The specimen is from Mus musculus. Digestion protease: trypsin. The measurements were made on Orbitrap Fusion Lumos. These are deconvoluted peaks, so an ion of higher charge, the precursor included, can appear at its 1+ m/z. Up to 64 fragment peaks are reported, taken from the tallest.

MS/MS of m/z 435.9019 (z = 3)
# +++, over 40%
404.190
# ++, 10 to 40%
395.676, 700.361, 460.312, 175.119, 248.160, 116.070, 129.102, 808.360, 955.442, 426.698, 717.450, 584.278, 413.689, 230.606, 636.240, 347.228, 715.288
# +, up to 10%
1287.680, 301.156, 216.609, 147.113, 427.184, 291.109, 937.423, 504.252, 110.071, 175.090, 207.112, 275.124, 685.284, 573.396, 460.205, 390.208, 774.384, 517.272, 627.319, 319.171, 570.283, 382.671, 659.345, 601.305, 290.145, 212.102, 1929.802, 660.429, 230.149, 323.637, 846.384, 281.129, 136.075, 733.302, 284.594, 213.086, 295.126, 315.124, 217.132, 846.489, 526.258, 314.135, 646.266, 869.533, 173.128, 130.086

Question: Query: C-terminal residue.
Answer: Lysine, symbol K.

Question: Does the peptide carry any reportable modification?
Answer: No.

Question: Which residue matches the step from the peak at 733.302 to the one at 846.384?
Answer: Gap: 113.082 | Match: leucine or isoleucine (L/I) | Residue mass: 113.084

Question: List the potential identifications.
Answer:
1) HHGQEGSILVTK, 99%

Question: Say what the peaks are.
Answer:
110.071: H immonium
116.070: y2-17(2+)
129.102: y1-18
130.086: y1-17
147.113: y1
230.149: y2-18
230.606: b4(2+)
248.160: y2
275.124: b2
295.126: b5(2+)
314.135: b3-18
315.124: b6-17(2+)
323.637: b6(2+)
347.228: y3
460.205: b4
460.312: y4
573.396: y5
646.266: b6
660.429: y6
715.288: b7-18
717.450: y7
733.302: b7
846.384: b8
846.489: y8

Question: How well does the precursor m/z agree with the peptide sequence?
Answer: The theoretical value, m/z 435.9018, yields a relative error of +0.1 ppm.

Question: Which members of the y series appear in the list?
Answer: y1, y2, y3, y4, y5, y6, y7 and y8.

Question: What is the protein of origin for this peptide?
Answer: Mannose-1-phosphate guanylyltransferase catalytic subunit beta (Gmppb, Q8BTZ7), residues 126 to 137.